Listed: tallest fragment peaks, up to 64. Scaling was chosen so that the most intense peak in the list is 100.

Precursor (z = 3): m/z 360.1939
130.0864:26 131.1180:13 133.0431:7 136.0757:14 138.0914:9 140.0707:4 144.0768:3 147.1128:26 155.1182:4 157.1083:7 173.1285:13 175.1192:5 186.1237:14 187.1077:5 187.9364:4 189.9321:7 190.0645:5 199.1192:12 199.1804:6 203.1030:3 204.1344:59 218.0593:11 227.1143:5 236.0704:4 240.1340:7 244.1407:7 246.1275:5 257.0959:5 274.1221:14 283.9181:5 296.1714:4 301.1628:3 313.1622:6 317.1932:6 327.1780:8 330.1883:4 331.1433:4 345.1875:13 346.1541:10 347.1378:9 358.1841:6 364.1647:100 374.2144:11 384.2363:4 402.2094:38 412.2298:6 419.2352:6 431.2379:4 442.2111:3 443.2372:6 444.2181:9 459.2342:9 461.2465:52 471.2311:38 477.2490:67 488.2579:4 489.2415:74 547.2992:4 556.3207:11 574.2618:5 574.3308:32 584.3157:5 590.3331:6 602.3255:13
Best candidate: RSTGSIIC(cam)GK
Confidence: very strong, 99%
Lower-ranked matches: none found
Modified residues: carbamidomethylation on C8; Monoisotopic mass: 1077.5601 Da; Bond coverage: 8 of 9; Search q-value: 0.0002; Protein match: Complement factor H (CFH, F7E3H8); Position in protein: 554-563; Organism: Equus caballus; Order not fixed by the main ion series: R1-S2
Fragment matches: 147.11 -> y1, 204.13 -> y2, 364.16 -> y3, 477.25 -> y4, 590.33 -> y5, 244.14 -> b2, 345.19 -> b3, 402.21 -> b4, 489.24 -> b5, 602.33 -> b6, 130.09 -> y1-NH3, 186.12 -> y2-H2O, 187.11 -> y2-NH3, 346.15 -> y3-H2O, 347.14 -> y3-NH3, 227.11 -> b2-NH3, 327.18 -> b3-H2O, 471.23 -> b5-H2O, 584.32 -> b6-H2O, 317.19 -> a3, 374.21 -> a4, 461.25 -> a5, 574.33 -> a6, 190.06 -> C(cam)G-CO internal, 218.06 -> C(cam)G internal, 246.13 -> IC(cam)-CO internal, 274.12 -> IC(cam) internal, 331.14 -> IC(cam)G internal, 133.04 -> imm. C(cam)

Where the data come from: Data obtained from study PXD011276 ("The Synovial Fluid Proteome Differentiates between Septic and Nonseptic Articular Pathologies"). Source organism: Equus caballus. Conditions of this sample: material: synovial fluid; health: osteochondrosis; extract: ProteoMiner low-abundance protein enrichment, on-bead tryptic digest. Protease: trypsin. What were the spectra measured on? Q Exactive.